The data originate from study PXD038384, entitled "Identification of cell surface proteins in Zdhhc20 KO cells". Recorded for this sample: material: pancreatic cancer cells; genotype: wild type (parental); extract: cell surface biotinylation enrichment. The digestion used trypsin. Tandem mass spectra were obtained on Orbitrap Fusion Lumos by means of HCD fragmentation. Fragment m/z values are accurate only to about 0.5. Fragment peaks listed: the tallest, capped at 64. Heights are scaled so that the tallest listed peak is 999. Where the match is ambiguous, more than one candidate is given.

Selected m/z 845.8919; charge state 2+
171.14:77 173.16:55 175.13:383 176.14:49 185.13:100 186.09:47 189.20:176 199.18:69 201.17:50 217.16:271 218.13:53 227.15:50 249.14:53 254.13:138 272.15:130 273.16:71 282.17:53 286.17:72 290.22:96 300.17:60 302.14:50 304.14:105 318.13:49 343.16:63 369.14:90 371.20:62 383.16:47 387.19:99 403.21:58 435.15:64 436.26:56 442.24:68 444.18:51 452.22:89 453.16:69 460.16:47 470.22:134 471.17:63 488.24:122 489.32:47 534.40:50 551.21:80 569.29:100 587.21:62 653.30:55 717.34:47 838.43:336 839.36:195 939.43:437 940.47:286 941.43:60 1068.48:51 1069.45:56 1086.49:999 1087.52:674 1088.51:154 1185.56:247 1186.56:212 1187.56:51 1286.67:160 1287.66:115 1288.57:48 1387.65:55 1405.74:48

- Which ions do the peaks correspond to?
  175.13 y1 | 290.22 y2 | 403.21 y3 | 653.30 y5 | 838.43 y7 | 939.43 y8 | 470.22 y8²⁺ | 1086.49 y9 | 1185.56 y10 | 1286.67 y11 | 1387.65 y12 | 217.16 b2 | 304.14 b3 | 1288.57 b12 | 272.15 y2-H2O | 1068.48 y9-H2O | 1069.45 y9-NH3 | 199.18 b2-H2O | 286.17 b3-H2O | 387.19 b4-H2O | 488.24 b5-H2O | 587.21 b6-H2O | 189.20 a2 | 489.32 b5-H2O iso1 | 839.36 y7 iso1 | 940.47 y8 iso1 | 1087.52 y9 iso1 | 1186.56 y10 iso1 | 1287.66 y11 iso1

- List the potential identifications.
  * SESTTVFTGQCFIDR [0.99]